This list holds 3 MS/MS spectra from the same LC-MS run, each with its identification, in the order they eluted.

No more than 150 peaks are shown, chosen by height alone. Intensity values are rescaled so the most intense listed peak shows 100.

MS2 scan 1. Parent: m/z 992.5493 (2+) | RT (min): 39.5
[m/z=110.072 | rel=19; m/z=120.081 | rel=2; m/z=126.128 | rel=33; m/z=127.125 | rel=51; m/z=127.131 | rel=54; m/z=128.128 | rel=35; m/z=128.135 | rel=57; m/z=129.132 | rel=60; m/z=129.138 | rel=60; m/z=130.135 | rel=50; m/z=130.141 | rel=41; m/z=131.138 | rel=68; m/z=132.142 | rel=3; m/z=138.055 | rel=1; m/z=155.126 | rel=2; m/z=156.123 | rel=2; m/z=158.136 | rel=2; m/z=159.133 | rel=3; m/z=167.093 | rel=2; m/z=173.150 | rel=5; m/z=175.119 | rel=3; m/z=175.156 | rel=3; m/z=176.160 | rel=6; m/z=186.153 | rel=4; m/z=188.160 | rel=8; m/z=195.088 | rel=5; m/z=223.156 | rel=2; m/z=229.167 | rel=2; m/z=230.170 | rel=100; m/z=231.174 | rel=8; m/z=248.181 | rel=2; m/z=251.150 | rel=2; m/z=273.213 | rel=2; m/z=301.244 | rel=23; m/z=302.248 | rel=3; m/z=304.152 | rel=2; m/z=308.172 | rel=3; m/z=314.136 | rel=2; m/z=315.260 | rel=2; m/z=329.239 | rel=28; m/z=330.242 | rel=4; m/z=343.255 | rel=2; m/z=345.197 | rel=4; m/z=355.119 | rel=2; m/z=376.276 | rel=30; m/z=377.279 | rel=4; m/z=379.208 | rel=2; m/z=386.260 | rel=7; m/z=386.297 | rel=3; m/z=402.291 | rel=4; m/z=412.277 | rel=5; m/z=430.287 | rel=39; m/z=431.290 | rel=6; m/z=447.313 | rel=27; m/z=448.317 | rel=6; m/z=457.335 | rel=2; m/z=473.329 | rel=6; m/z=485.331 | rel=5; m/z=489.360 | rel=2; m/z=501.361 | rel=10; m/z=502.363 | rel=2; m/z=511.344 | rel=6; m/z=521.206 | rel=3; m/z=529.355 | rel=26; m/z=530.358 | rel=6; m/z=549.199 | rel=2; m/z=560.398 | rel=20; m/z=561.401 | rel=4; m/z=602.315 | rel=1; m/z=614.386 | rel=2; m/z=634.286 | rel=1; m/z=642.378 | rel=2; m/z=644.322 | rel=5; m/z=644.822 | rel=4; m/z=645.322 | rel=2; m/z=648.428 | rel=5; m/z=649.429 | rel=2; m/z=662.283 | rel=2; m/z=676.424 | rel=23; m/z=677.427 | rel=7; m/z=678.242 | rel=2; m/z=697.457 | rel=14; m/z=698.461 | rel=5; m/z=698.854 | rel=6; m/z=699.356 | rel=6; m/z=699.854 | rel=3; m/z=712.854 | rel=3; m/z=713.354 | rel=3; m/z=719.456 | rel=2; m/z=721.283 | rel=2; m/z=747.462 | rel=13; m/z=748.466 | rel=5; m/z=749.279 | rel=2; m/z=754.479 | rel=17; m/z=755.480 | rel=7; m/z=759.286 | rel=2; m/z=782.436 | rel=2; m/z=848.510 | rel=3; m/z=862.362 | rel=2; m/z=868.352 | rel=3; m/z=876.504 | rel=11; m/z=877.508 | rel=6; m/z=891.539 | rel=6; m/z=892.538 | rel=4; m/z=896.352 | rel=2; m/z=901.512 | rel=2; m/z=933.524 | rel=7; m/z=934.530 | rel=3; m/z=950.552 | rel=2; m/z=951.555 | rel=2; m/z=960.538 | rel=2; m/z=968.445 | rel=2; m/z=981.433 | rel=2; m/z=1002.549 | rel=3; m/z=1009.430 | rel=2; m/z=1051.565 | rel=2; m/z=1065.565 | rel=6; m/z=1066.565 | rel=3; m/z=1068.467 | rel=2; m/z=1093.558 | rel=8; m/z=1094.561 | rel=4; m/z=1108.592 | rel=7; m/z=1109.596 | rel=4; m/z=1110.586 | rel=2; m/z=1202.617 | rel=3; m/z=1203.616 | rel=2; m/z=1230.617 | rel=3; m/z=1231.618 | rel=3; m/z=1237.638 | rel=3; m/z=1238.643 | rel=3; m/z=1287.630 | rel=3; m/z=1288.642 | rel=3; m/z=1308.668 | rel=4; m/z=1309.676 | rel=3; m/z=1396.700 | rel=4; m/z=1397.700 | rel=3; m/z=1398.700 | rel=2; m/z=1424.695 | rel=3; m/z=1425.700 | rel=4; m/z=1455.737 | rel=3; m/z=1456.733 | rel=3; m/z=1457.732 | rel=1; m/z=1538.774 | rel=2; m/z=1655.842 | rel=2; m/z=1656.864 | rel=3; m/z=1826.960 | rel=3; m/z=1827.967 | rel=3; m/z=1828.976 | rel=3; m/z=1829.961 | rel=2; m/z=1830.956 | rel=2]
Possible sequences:
1. [+229.1629]-VTVFAEGC[+57.0215]HGHLAK[+229.1629]: near certain, 99%
Labelled peaks: immonium H = 110.072 | immonium F = 120.081 | tag reporter = 126.128 | tag reporter = 127.125 | tag reporter = 127.131 | tag reporter = 128.128 | tag reporter = 128.135 | tag reporter = 129.132 | tag reporter = 129.138 | tag reporter = 130.135 | tag reporter = 130.141 | tag reporter = 131.138 | tag reporter M+1 = 132.142 | internal HG-CO = 167.093 | internal HG = 195.088 | internal HL-CO = 223.156 | whole tag = 230.170 | whole tag M+1 = 231.174 | internal HL = 251.150 | a1+ = 301.244 | a1+ M+1 = 302.248 | internal GHL = 308.172 | b1+ = 329.239 | b1+ M+1 = 330.242 | internal GC[+57.0215]H = 355.119 | y1+ = 376.276 | y1+ M+1 = 377.279 | internal GHLA = 379.208 | a2+ = 402.291 | b2-H2O+ = 412.277 | b2+ = 430.287 | b2+ M+1 = 431.290 | y2+ = 447.313 | y2+ M+1 = 448.317 | a3+ = 501.361 | a3+ M+1 = 502.363 | b3-H2O+ = 511.344 | b3+ = 529.355 | b3+ M+1 = 530.358 | y3+ = 560.398 | y3+ M+1 = 561.401 | b10++ = 644.322 | b10++ M+1 = 644.822 | b10++ M+2 = 645.322 | a4+ = 648.428 | a4+ M+1 = 649.429 | b4+ = 676.424 | b4+ M+1 = 677.427 | y4+ = 697.457 | y4+ M+1 = 698.461 | b11++ = 712.854 | b11++ M+1 = 713.354 | b5+ = 747.462 | b5+ M+1 = 748.466 | y5+ = 754.479 | y5+ M+1 = 755.480 | a6+ = 848.510 | b6+ = 876.504 | b6+ M+1 = 877.508 | y6+ = 891.539 | y6+ M+1 = 892.538 | b7+ = 933.524 | b7+ M+1 = 934.530 | y7+ = 1051.565 | a8+ = 1065.565 | a8+ M+1 = 1066.565 | b8+ = 1093.558 | b8+ M+1 = 1094.561 | y8+ = 1108.592 | y8+ M+1 = 1109.596 | a9+ = 1202.617 | a9+ M+1 = 1203.616 | b9+ = 1230.617 | b9+ M+1 = 1231.618 | y9+ = 1237.638 | y9+ M+1 = 1238.643 | b10+ = 1287.630 | b10+ M+1 = 1288.642 | y10+ = 1308.668 | y10+ M+1 = 1309.676 | a11+ = 1396.700 | a11+ M+1 = 1397.700 | a11+ M+2 = 1398.700 | b11+ = 1424.695 | b11+ M+1 = 1425.700 | y11+ = 1455.737 | y11+ M+1 = 1456.733 | y11+ M+2 = 1457.732 | y13+ = 1655.842

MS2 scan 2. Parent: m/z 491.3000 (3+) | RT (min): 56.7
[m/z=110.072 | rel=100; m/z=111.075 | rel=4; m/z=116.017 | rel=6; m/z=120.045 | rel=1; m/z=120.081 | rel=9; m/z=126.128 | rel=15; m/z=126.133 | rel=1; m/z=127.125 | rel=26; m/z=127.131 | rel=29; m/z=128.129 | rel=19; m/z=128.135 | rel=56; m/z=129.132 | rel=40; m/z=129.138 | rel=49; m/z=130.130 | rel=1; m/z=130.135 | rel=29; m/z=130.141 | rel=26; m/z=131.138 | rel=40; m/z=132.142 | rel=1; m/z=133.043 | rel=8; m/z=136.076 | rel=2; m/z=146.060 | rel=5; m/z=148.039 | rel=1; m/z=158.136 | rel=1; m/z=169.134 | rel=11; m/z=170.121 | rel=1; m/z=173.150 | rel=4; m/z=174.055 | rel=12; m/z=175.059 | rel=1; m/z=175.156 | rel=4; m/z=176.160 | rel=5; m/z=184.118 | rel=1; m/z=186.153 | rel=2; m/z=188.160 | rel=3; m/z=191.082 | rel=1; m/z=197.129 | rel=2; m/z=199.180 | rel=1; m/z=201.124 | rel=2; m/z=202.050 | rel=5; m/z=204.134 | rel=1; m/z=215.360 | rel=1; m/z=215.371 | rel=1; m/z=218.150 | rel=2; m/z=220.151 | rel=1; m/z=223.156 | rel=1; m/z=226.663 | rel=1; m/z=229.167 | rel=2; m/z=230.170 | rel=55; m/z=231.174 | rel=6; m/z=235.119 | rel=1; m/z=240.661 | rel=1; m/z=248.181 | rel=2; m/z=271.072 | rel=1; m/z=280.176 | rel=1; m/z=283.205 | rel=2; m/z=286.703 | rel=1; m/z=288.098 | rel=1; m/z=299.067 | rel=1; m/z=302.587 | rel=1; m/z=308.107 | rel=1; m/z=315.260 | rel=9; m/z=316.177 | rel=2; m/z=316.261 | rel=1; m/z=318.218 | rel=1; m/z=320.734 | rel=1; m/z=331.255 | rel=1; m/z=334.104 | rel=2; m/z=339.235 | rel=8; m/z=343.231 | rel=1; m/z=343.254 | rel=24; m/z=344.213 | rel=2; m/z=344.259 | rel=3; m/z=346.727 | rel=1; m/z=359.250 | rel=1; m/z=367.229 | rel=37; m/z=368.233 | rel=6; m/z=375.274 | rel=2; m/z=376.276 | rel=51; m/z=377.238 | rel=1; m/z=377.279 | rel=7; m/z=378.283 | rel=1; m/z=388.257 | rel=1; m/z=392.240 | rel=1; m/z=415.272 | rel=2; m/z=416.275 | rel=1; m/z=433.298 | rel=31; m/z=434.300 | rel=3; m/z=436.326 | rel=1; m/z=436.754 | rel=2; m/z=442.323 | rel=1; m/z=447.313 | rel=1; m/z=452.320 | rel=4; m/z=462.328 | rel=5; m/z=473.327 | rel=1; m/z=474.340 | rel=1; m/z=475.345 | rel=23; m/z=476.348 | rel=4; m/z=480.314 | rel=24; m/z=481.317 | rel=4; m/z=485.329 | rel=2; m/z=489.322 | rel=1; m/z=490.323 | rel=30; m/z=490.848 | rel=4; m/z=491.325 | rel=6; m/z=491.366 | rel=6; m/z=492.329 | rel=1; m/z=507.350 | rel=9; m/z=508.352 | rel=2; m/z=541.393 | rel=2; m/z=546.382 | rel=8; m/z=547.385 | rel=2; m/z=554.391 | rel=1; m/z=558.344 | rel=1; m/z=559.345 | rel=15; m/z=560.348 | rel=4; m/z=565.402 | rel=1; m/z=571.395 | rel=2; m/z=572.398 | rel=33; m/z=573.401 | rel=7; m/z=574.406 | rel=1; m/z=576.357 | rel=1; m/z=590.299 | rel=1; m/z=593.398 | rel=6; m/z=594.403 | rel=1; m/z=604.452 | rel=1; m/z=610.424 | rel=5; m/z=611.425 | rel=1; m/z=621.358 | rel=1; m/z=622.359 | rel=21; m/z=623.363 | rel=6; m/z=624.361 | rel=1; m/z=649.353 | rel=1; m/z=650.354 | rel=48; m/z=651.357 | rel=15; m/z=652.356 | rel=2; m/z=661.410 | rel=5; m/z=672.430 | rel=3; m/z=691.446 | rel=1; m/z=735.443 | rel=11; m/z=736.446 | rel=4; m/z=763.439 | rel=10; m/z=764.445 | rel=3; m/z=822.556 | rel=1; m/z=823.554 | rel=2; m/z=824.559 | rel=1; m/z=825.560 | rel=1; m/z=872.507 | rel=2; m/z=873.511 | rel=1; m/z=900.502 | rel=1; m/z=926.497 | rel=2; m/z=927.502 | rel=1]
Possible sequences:
1. [+229.1629]-LFC[+57.0215]LHPVK[+229.1629]: near certain, 98%
Labelled peaks: immonium H = 110.072 | immonium H M+1 = 111.075 | immonium F = 120.081 | tag reporter = 126.128 | tag reporter = 126.133 | tag reporter = 127.125 | tag reporter = 127.131 | tag reporter = 128.129 | tag reporter = 128.135 | tag reporter = 129.132 | tag reporter = 129.138 | tag reporter = 130.130 | tag reporter = 130.135 | tag reporter = 130.141 | tag reporter = 131.138 | tag reporter M+1 = 132.142 | immonium C(cam) = 133.043 | internal PV-CO = 169.134 | internal PV = 197.129 | whole tag = 230.170 | whole tag M+1 = 231.174 | internal HP = 235.119 | y3++ = 286.703 | internal FC[+57.0215] = 308.107 | a1+ = 315.260 | a1+ M+1 = 316.261 | b1+ = 343.254 | b1+ M+1 = 344.259 | y1-NH3+ = 359.250 | y1+ = 376.276 | y1+ M+1 = 377.279 | y1+ M+2 = 378.283 | a2+ = 462.328 | y2+ = 475.345 | y2+ M+1 = 476.348 | y3-H2O+ = 554.391 | y3+ = 572.398 | y3+ M+1 = 573.401 | y3+ M+2 = 574.406 | a3+ = 622.359 | a3+ M+1 = 623.363 | a3+ M+2 = 624.361 | b3+ = 650.354 | b3+ M+1 = 651.357 | b3+ M+2 = 652.356 | y4-H2O+ = 691.446 | a4+ = 735.443 | precursor++ = 736.446 | b4+ = 763.439 | b4+ M+1 = 764.445 | a5+ = 872.507 | a5+ M+1 = 873.511 | b5+ = 900.502

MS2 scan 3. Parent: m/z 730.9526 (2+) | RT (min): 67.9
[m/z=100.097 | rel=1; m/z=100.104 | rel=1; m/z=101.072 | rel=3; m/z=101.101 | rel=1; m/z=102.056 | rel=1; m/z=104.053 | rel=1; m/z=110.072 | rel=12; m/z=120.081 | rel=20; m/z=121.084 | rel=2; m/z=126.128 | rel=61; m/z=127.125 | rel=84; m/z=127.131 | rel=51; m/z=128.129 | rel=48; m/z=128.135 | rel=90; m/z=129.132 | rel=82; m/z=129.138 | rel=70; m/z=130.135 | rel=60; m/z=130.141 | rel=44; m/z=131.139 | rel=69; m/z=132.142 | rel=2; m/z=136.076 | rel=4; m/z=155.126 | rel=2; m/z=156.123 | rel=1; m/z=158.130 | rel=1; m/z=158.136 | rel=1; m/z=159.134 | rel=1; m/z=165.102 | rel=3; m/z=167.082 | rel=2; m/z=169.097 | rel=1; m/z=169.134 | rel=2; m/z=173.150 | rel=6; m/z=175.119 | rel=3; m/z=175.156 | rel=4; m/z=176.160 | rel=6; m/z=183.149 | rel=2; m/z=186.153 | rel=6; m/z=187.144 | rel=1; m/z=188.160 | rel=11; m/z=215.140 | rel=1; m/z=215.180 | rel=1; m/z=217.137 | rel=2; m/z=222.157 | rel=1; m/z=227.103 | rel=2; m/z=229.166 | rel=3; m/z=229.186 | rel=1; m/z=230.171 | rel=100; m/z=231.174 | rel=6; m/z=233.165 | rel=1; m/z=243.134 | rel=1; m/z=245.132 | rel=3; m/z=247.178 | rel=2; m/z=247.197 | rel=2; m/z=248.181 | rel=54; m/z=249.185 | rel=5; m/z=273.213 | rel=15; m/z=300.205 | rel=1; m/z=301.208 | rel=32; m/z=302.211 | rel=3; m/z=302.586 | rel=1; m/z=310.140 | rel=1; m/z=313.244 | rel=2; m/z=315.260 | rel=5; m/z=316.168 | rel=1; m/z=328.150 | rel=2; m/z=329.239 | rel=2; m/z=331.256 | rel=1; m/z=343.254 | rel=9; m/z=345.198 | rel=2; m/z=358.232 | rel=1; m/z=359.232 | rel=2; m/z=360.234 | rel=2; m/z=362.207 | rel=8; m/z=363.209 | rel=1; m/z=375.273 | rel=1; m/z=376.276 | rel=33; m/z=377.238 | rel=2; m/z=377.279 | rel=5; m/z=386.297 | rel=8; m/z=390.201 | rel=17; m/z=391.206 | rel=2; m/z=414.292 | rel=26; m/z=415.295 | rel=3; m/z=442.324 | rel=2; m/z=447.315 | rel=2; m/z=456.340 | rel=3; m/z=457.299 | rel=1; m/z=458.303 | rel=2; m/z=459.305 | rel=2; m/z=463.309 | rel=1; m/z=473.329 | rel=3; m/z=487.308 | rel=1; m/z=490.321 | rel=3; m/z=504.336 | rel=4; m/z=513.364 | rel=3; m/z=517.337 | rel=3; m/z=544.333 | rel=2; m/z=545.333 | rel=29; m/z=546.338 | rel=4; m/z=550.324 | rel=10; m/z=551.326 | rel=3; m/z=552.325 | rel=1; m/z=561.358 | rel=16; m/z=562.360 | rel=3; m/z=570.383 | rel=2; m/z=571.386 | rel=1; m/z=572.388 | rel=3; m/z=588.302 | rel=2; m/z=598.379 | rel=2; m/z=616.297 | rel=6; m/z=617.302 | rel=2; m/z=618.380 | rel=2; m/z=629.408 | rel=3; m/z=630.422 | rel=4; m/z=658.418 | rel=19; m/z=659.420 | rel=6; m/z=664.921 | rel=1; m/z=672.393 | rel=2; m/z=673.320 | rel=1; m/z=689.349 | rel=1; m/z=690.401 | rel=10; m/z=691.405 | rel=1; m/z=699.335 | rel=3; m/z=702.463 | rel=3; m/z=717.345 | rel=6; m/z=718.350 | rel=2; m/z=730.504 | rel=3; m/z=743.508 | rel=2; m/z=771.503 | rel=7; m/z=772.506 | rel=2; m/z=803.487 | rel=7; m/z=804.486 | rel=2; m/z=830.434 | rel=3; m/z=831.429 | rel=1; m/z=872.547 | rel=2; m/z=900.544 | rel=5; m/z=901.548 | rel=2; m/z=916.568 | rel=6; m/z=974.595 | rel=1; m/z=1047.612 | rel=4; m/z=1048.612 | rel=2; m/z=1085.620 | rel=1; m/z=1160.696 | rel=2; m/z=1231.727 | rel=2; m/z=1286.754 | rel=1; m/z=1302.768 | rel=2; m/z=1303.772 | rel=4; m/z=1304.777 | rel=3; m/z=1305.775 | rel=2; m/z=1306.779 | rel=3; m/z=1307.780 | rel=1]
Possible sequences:
1. [+229.1629]-AIMLLEGQK[+229.1629]: near certain, 99%
Labelled peaks: immonium Q = 101.072 | immonium E = 102.056 | immonium M = 104.053 | tag reporter = 126.128 | tag reporter = 127.125 | tag reporter = 127.131 | tag reporter = 128.129 | tag reporter = 128.135 | tag reporter = 129.132 | tag reporter = 129.138 | tag reporter = 130.135 | tag reporter = 130.141 | tag reporter = 131.139 | tag reporter M+1 = 132.142 | whole tag = 230.171 | whole tag M+1 = 231.174 | a1+ = 273.213 | b1+ = 301.208 | b1+ M+1 = 302.211 | y1+ = 376.276 | y1+ M+1 = 377.279 | a2+ = 386.297 | b2+ = 414.292 | b2+ M+1 = 415.295 | y2-NH3+ = 487.308 | y2+ = 504.336 | a3+ = 517.337 | y3-NH3+ = 544.333 | b3+ = 545.333 | b3+ M+1 = 546.338 | y3+ = 561.358 | y3+ M+1 = 562.360 | a4+ = 630.422 | b4+ = 658.418 | b4+ M+1 = 659.420 | y4-H2O+ = 672.393 | y4+ = 690.401 | y4+ M+1 = 691.405 | a5+ = 743.508 | b5+ = 771.503 | b5+ M+1 = 772.506 | y5+ = 803.487 | y5+ M+1 = 804.486 | a6+ = 872.547 | b6+ = 900.544 | b6+ M+1 = 901.548 | y6+ = 916.568 | y7+ = 1047.612 | y7+ M+1 = 1048.612 | b8+ = 1085.620 | y8+ = 1160.696

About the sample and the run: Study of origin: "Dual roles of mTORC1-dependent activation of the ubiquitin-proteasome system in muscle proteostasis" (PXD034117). Species: Mus musculus. Proteomics of mouse muscle with chronic mTORC1 stimulation through muscle-specific Tsc1 deletion, with or without PKB/Akt stimulation, compared with controls. The study tests how mTORC1 drives ubiquitin-proteasome system stimulation and muscle atrophy. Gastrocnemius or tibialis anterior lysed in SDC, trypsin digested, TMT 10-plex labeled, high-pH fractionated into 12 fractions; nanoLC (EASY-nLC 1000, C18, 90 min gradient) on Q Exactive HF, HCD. The sample: material: skeletal muscle. Proteins were digested with trypsin. Tandem mass spectra were obtained on Q Exactive HF.